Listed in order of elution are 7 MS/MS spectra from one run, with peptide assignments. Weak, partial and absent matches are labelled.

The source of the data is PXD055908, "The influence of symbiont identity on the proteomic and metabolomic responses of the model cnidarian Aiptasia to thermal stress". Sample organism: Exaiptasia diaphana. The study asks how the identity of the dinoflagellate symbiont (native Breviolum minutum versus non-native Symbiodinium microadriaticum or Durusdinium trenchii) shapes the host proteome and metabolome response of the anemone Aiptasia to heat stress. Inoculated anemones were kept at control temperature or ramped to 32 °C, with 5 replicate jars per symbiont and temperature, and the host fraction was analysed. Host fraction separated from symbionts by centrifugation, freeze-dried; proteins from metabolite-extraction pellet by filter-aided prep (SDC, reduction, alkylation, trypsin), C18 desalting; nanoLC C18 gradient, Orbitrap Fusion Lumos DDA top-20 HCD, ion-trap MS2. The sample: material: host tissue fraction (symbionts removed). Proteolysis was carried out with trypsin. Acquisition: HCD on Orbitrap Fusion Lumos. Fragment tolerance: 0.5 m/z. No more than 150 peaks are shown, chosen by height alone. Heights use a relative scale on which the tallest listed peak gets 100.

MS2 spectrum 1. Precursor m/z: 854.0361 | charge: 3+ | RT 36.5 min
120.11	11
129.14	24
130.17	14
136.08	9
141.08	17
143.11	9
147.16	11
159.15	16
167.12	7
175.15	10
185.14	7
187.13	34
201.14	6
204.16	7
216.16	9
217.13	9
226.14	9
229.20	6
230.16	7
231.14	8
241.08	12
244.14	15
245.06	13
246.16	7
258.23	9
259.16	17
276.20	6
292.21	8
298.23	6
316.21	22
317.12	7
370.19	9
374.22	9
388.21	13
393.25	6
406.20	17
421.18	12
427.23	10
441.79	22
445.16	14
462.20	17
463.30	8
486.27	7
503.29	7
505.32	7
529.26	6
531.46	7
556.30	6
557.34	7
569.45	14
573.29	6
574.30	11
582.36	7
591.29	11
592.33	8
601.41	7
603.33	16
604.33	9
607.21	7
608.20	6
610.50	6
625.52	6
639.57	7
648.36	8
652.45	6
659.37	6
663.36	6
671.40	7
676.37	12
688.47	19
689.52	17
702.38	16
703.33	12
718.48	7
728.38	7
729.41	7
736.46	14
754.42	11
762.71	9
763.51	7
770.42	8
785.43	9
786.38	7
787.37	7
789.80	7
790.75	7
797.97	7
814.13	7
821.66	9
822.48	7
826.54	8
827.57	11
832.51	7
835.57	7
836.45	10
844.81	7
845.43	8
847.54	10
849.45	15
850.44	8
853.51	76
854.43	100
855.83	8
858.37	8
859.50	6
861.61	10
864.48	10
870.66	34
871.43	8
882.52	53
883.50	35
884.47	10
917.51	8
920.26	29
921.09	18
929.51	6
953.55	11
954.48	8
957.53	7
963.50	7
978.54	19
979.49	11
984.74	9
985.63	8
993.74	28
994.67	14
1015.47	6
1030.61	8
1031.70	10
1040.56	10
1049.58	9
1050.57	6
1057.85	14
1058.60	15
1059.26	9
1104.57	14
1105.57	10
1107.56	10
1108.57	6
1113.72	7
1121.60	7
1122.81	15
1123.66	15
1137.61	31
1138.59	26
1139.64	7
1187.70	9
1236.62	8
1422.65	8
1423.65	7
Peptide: ADEEEFVSERDDPSAPGHEWEK isolated at M+1
P(correct): 0.99
Not ruled out: none close
Theoretical neutral mass: 2558.0834 Da
Matched peaks:
- 120.11: F immonium
- 129.14: y1-H2O
- 147.16: y1
- 187.13: b2
- 258.23: y2-H2O
- 259.16: y2-NH3
- 276.20: y2
- 316.21: b3
- 427.23: b4-H2O
- 441.79: y7 2+
- 445.16: b4
- 462.20: y3
- 556.30: b5-H2O
- 573.29: y4-H2O
- 574.30: b5
- 591.29: y4
- 728.38: y5
- 785.43: y6
- 864.48: y7-H2O
- 870.66: y15 2+
- 882.52: y7
- 883.50: y7 13C
- 920.26: y16 2+
- 953.55: y8
- 993.74: y17 2+
- 1040.56: y9
- 1122.81: y19 2+
- 1137.61: y10
- 1138.59: y10 13C
- 1422.65: b12
- 1423.65: b12 13C

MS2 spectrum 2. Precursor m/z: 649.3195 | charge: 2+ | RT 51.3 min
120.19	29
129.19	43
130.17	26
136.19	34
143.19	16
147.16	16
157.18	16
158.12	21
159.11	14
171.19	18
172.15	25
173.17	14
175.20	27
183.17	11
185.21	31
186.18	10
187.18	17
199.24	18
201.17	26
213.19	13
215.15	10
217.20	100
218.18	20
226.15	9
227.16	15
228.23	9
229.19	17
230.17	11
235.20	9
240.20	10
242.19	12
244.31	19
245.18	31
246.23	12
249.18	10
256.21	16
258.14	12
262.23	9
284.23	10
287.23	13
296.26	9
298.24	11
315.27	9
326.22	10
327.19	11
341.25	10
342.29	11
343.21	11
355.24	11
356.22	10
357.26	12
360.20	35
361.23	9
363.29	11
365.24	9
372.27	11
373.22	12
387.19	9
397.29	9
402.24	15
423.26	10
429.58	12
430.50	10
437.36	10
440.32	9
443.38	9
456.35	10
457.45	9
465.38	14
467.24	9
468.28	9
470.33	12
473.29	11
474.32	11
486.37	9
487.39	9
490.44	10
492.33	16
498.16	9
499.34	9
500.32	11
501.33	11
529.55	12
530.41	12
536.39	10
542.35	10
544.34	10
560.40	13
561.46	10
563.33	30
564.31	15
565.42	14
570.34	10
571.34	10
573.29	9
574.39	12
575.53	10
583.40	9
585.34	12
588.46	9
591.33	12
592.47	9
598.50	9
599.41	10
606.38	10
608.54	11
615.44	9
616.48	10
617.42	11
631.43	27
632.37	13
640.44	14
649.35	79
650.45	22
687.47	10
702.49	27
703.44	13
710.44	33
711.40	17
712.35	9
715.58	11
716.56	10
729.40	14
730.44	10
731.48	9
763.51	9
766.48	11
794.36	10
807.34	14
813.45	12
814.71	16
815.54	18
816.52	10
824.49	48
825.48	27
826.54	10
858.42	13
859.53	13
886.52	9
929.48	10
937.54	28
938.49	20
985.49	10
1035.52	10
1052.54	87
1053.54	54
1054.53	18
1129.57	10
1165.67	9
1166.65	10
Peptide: MIDLNFAESTR isolated at M+1
P(correct): 0.99
Not ruled out: none close
Theoretical neutral mass: 1295.6180 Da
Matched peaks:
- 120.19: F immonium
- 157.18: y1-H2O
- 158.12: y1-NH3
- 175.20: y1
- 217.20: a2
- 227.16: b2-H2O
- 245.18: b2
- 360.20: b3
- 361.23: b3 13C
- 363.29: y3
- 473.29: b4
- 492.33: y4
- 563.33: y5
- 564.31: y5 13C
- 570.34: b5-NH3
- 710.44: y6
- 711.40: y6 13C
- 824.49: y7
- 825.48: y7 13C
- 937.54: y8
- 938.49: y8 13C
- 1052.54: y9
- 1053.54: y9 13C
- 1165.67: y10

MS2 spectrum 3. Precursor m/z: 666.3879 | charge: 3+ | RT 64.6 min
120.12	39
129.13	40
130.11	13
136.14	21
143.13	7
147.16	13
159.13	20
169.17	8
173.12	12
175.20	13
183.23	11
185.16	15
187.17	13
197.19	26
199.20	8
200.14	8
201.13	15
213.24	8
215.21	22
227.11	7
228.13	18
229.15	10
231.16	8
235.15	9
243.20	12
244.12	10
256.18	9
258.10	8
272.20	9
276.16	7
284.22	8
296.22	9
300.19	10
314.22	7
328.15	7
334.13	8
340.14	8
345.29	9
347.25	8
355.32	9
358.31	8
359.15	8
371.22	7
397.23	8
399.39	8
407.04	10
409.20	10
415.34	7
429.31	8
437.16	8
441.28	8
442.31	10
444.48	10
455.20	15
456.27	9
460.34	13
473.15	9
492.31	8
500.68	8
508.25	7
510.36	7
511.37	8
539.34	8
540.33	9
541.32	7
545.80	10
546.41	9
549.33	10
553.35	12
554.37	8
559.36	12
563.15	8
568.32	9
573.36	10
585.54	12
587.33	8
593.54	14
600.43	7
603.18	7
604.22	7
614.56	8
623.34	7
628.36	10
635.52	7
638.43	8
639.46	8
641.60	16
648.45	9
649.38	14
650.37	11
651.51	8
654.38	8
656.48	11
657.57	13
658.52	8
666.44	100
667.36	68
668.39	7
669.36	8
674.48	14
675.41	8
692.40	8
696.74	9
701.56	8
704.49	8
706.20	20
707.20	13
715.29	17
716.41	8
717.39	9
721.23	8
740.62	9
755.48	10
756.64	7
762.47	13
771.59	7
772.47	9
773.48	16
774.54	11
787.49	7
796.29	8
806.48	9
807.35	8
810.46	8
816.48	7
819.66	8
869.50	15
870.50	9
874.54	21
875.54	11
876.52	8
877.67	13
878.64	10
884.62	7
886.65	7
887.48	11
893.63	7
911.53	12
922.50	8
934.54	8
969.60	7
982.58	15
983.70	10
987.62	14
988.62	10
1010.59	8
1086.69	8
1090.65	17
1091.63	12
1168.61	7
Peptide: (cam)-VVDTKDPVVLTVTILAEK
P(correct): 0.70
Not ruled out: something else, 0.30
Matched peaks:
- 129.13: a1 or y1-H2O
- 147.16: y1
- 228.13: a2
- 256.18: b2
- 276.16: y2
- 347.25: y3
- 358.31: b6 2+
- 371.22: b3
- 442.31: y4-H2O
- 460.34: y4
- 573.36: y5
- 593.54: y11 2+
- 600.43: b5
- 674.48: y6
- 675.41: y6 13C
- 715.29: b6
- 716.41: b6 13C
- 773.48: y7
- 874.54: y8
- 875.54: y8 13C
- 911.53: b8
- 987.62: y9
- 988.62: y9 13C
- 1010.59: b9
- 1086.69: y10

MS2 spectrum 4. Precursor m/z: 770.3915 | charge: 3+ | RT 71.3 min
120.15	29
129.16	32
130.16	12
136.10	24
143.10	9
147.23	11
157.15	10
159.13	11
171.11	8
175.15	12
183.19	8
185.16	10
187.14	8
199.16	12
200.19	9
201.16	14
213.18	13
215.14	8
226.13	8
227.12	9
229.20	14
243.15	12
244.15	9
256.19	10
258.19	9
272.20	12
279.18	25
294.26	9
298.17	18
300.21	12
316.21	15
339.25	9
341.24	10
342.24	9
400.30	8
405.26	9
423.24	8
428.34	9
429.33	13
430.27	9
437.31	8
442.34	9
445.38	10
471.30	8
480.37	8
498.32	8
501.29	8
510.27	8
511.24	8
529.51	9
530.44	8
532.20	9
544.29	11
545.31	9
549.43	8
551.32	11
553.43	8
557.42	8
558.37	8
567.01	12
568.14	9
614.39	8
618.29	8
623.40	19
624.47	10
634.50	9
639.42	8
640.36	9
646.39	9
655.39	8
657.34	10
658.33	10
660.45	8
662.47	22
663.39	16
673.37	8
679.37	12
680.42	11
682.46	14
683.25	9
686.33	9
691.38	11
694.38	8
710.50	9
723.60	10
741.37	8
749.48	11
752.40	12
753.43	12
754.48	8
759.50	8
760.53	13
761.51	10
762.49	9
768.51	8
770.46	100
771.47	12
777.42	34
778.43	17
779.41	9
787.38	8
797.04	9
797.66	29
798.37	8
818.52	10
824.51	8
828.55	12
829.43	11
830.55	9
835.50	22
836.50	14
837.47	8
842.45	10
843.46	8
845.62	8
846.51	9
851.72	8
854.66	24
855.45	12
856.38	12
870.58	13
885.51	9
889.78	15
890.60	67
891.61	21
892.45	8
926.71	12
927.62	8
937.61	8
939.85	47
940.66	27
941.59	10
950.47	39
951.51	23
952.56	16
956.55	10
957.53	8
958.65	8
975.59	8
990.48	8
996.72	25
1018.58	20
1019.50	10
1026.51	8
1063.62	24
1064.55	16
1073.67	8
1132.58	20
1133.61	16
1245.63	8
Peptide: YRDNLDLQNLIDGVQQEFK isolated at M+1
P(correct): 0.98
Not ruled out: none close
Theoretical neutral mass: 2307.1495 Da
Matched peaks:
- 120.15: F immonium
- 129.16: y1-H2O
- 136.10: Y immonium
- 147.23: y1
- 294.26: y2
- 405.26: y3-H2O
- 423.24: y3
- 551.32: y4
- 567.01: b9 2+
- 623.40: b10 2+
- 662.47: b5
- 679.37: y5
- 777.42: b6
- 778.43: y6
- 779.41: y6 13C
- 835.50: y7
- 836.50: y7 13C
- 890.60: b7
- 891.61: b7 13C
- 937.61: y16 2+
- 950.47: y8
- 951.51: y8 13C
- 1018.58: b8
- 1019.50: b8 13C
- 1063.62: y9
- 1064.55: y9 13C
- 1132.58: b9
- 1133.61: b9 13C
- 1245.63: b10

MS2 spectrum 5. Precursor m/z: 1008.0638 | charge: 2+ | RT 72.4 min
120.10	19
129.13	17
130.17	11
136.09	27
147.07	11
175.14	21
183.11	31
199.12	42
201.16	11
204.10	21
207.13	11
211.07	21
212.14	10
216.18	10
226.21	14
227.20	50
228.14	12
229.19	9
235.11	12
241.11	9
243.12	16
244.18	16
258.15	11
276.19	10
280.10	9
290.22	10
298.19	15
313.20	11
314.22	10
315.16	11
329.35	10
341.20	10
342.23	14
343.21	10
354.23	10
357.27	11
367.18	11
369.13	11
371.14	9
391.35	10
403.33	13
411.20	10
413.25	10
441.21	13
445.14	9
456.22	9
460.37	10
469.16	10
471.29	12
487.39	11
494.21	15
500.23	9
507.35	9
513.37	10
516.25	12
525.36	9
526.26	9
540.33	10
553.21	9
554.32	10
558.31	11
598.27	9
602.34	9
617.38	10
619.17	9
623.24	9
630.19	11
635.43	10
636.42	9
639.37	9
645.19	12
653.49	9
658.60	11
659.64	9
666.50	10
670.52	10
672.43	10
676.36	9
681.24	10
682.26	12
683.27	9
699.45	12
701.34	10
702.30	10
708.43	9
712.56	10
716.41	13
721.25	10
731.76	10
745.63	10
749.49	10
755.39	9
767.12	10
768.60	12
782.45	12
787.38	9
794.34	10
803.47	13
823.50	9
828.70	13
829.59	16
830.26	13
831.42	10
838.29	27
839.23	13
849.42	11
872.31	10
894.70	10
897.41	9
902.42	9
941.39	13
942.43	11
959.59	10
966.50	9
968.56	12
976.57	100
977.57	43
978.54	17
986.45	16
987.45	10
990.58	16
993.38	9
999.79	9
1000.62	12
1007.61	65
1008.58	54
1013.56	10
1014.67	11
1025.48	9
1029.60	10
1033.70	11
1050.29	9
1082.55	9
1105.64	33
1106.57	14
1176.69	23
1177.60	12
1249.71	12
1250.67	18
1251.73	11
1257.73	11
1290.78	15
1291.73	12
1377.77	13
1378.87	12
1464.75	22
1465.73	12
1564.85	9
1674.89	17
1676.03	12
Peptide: LIIPLSSNAEPYSLILDR isolated at M+1
P(correct): 0.99
Not ruled out: none close
Theoretical neutral mass: 2013.1146 Da
Matched peaks:
- 136.09: Y immonium
- 175.14: y1
- 199.12: a2
- 227.20: b2
- 290.22: y2
- 403.33: y3
- 516.25: y4
- 699.45: y6-NH3
- 716.41: y6
- 976.57: y8
- 977.57: y8 13C
- 1105.64: y9
- 1106.57: y9 13C
- 1176.69: y10
- 1177.60: y10 13C
- 1290.78: y11
- 1291.73: y11 13C
- 1377.77: y12
- 1378.87: y12 13C
- 1464.75: y13
- 1465.73: y13 13C
- 1674.89: y15
- 1676.03: y15 13C

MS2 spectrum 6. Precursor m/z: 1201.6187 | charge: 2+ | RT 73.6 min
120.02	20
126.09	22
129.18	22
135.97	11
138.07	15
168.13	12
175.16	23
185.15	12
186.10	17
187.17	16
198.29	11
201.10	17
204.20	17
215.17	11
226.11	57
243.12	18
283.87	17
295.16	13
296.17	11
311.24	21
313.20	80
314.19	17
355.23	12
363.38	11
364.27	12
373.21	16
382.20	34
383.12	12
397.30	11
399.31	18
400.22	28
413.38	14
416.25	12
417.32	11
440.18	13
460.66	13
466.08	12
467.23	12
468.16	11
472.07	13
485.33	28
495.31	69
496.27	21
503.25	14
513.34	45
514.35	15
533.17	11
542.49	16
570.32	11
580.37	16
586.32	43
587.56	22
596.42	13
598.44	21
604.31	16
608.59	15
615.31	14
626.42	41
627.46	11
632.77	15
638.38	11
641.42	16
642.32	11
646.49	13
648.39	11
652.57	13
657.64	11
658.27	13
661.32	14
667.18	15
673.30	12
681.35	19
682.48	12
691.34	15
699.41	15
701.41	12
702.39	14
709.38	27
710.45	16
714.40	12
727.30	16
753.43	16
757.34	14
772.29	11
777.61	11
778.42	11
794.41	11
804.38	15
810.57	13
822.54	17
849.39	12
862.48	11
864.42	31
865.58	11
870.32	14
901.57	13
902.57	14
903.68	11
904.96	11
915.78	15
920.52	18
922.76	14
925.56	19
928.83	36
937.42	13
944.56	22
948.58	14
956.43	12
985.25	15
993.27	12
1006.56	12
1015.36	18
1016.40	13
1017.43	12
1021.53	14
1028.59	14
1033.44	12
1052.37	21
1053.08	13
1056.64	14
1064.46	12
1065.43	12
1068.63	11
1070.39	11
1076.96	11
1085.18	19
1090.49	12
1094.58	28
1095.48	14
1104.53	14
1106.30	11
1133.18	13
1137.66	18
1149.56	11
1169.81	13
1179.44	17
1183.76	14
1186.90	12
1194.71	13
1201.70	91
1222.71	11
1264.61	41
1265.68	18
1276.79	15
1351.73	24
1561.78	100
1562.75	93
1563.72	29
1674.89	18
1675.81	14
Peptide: TLPQSSIIPLSGLTEYDTFYR isolated at M+1
P(correct): 0.99
Not ruled out: none close
Theoretical neutral mass: 2400.2213 Da
Matched peaks:
- 120.02: F immonium
- 175.16: y1
- 215.17: b2
- 467.23: y3-H2O
- 485.33: y3
- 586.32: y4
- 596.42: b6-H2O
- 699.41: a7
- 701.41: y5
- 709.38: b7-H2O
- 822.54: b8-H2O
- 864.42: y6
- 865.58: y6 13C
- 920.52: b9-NH3
- 1094.58: y8
- 1095.48: y8 13C
- 1137.66: b11
- 1194.71: b12
- 1264.61: y10
- 1265.68: y10 13C
- 1351.73: y11
- 1561.78: y13
- 1562.75: y13 13C
- 1674.89: y14
- 1675.81: y14 13C

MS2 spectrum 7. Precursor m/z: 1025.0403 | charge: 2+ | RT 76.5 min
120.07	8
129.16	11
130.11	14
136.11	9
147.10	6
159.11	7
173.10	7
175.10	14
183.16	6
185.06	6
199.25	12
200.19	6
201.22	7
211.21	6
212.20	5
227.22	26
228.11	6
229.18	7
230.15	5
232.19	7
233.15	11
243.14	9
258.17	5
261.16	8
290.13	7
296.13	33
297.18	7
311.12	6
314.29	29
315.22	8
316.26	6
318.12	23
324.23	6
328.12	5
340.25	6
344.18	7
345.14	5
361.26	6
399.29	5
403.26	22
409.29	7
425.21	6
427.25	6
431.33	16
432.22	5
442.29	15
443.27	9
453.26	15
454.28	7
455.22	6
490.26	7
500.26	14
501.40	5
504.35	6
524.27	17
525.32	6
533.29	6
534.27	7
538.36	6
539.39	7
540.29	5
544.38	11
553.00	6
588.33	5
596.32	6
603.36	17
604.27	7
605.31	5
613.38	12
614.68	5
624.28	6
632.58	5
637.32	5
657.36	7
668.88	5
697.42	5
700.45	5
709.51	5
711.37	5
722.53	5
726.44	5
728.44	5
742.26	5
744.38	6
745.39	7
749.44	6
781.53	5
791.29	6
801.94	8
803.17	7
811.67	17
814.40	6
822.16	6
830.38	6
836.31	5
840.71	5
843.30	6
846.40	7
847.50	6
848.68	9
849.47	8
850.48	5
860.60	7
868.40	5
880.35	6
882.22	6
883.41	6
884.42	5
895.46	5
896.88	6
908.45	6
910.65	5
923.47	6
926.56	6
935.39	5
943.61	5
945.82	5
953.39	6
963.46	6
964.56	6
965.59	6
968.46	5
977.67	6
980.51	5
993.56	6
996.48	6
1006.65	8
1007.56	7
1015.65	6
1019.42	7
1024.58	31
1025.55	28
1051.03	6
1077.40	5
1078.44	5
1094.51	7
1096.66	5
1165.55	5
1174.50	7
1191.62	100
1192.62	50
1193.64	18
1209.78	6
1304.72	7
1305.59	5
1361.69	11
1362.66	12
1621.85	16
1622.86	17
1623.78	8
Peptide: LLSLPYGLPTFQDIEEGR isolated at M+1
P(correct): 0.99
Not ruled out: none close
Theoretical neutral mass: 2047.0626 Da
Matched peaks:
- 120.07: F immonium
- 136.11: Y immonium
- 175.10: y1
- 199.25: a2
- 227.22: b2
- 232.19: y2
- 296.13: b3-H2O
- 314.29: b3
- 344.18: y3-NH3
- 361.26: y3
- 399.29: a4
- 409.29: b4-H2O
- 427.25: b4
- 490.26: y4
- 524.27: b5
- 525.32: b5 13C
- 603.36: y5
- 604.27: y5 13C
- 726.44: b7-H2O
- 744.38: b7
- 811.67: y14 2+
- 846.40: y7
- 993.56: y8
- 1094.51: y9
- 1191.62: y10
- 1192.62: y10 13C
- 1304.72: y11
- 1305.59: y11 13C
- 1361.69: y12
- 1621.85: y14
- 1622.86: y14 13C